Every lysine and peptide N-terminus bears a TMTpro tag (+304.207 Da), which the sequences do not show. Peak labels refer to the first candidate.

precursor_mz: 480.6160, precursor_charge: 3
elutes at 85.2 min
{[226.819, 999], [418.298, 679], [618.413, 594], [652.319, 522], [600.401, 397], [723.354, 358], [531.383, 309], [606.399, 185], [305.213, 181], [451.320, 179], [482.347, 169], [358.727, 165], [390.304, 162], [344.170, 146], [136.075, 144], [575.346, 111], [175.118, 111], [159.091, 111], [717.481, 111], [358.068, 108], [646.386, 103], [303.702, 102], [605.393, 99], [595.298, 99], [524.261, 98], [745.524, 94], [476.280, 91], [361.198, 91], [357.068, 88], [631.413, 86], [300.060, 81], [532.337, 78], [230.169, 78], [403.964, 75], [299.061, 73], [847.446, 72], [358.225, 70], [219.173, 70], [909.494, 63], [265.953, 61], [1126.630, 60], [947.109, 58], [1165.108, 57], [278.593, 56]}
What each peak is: 136.075 Imm-Y | 159.091 Imm-W | 175.118 y1 | 305.213 cleaved tag | 344.170 y2-NH3 | 361.198 y2 | 390.304 a1 | 418.298 b1 | 524.261 y3 | 531.383 b2 | 595.298 y4 | 600.401 b3-H2O | 618.413 b3 | 652.319 y5 | 717.481 b4 | 723.354 y6
Proposed peptide: LLSVAGAYWR - very strong
Mods: only the fixed ones
Chemical formula: C62[13C]7H107N15[15N]2O16
Theoretical neutral mass: 1438.8257 Da
Mass error: +0.3 ppm
Intensity explained: 54%
Bond coverage: 9 of 9
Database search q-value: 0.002
Observed mass: 1438.826 Da

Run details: Sampled organism(s): Bdellovibrio bacteriovorus HD100. Sample details: strain: HD100 and K-12 MG1655; material: cell pellet; genotype: wild type; medium: Ca/HEPES buffer. Proteins were proteolysed with trypsin. Tandem mass spectra were obtained on Orbitrap Fusion Lumos.